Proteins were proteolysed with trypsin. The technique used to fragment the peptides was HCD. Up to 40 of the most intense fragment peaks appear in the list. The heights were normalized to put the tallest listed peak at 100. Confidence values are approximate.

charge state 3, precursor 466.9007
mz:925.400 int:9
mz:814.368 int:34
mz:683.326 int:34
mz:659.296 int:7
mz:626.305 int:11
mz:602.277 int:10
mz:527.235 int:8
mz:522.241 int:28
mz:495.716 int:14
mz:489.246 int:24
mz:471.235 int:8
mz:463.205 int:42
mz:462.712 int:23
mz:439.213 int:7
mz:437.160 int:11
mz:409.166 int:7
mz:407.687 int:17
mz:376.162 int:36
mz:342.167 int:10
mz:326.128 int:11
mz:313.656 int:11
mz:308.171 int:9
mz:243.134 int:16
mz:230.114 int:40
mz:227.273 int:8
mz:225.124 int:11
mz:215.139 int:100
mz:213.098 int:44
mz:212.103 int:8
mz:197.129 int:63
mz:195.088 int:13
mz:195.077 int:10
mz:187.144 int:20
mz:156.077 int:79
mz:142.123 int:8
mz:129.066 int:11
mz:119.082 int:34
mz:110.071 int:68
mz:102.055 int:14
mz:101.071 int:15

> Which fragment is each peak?
m/z 156.077: y_1
m/z 213.098: y_2
m/z 376.162: y_3
m/z 489.246: y_4
m/z 626.305: y_5
m/z 313.656: y_5++
m/z 683.326: y_6
m/z 342.167: y_6++
m/z 814.368: y_7
m/z 407.687: y_7++
m/z 522.241: y_9++
m/z 243.134: b_2
m/z 195.088: y_2-H2O
m/z 471.235: y_4-H2O
m/z 925.400: y_8-NH3
m/z 463.205: y_8-NH3++
m/z 225.124: b_2-H2O
m/z 102.055: a_1
m/z 215.139: a_2
m/z 212.103: internal TQ-H2O
m/z 230.114: internal TQ
m/z 308.171: internal GHL
m/z 326.128: internal MGH
m/z 439.213: internal MGHL
m/z 101.071: immonium Q
m/z 110.071: immonium H

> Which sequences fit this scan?
1) ELLTQMGHLYGH | 99%

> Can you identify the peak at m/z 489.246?
You are looking at y_4 at m/z 489.246, which corresponds to the last 4 residues (LYGH), charge 1+.

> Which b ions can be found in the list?
b2.

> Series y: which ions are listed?
y1, y2, y3, y4, y5, y6, y7 and y9.

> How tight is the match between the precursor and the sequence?
A theoretical m/z of 466.8993 puts the error at +2.9 ppm.